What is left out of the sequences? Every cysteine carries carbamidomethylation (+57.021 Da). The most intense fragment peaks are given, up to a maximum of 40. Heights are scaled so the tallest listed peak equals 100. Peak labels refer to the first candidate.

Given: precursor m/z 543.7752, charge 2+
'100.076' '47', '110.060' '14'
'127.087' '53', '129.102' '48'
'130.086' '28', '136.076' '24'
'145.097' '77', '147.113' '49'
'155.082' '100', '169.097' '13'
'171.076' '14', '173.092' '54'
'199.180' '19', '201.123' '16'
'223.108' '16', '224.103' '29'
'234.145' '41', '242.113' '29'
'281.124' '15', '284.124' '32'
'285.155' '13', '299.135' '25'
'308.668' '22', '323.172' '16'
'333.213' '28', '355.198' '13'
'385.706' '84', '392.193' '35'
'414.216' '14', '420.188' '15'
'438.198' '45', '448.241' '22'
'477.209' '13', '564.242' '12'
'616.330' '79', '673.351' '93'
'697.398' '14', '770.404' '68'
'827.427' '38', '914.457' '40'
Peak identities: 147.113 is y1; 234.145 is y2; 333.213 is y3; 448.241 is y4; 616.330 is y6; 308.668 is y6(2+); 673.351 is y7; 770.404 is y8; 385.706 is y8(2+); 827.427 is y9; 414.216 is y9(2+); 914.457 is y10; 173.092 is b2; 129.102 is y1-H2O; 130.086 is y1-NH3; 155.082 is b2-H2O; 242.113 is b3-H2O; 299.135 is b4-H2O; 145.097 is a2; 169.097 is PA internal; 284.124 is PAD internal; 323.172 is PGPA internal; 438.198 is PGPAD internal
Putative peptide: ATSGPGPADVSK, probability 99%
Modifications: none; Chemical formula: C45H75N13O18; Theoretical neutral mass: 1085.5353 Da; Precursor error: +0.5 ppm; Share of listed intensity explained: 74%; Source protein: Filamin-A (Flna, Q8BTM8); Neutral mass: 1085.536 Da; Peptide ends: one end was not made by the enzyme; Order not fixed by the main ion series: A1-T2, P7-A8

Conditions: The sample material stems from Mus musculus. The study measures protein turnover and expression of intestinal epithelial cell proteins in mice by in vivo stable isotope labelling over time. Five intestinal segments are compared, and germ-free mice are compared with conventionally raised mice. Recorded for this sample: treatment: germ-free. Proteins were proteolysed with trypsin. Fragmentation technique: HCD.